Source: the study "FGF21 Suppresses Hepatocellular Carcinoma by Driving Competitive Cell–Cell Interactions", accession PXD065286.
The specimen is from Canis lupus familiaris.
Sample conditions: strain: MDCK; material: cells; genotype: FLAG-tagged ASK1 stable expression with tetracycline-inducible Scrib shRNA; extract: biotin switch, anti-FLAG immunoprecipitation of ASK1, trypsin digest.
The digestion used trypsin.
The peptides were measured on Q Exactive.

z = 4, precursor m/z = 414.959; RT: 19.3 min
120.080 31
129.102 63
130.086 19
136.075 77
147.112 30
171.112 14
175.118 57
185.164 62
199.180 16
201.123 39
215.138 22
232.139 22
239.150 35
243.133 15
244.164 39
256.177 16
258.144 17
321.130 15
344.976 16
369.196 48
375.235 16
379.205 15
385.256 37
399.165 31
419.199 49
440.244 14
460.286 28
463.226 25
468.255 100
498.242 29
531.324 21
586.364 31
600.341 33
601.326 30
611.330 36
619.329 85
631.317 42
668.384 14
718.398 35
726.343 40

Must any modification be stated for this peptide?
No modifications to list.

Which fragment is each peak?
y1 at 175.118, y2 at 232.139, y3 at 369.196, y4 at 498.242, y5 at 611.330, y6 at 726.343, y8++ at 463.226, b2 at 256.177, b4 at 468.255, b5 at 631.317, y7-NH3++ at 419.199, b2-NH3 at 239.150, b2-NH3++ at 120.080, int. LE-CO at 215.138, int. LE at 243.133, immonium Y at 136.075

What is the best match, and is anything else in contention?
VRPDYTAQDLEHGR
Assignment confidence: high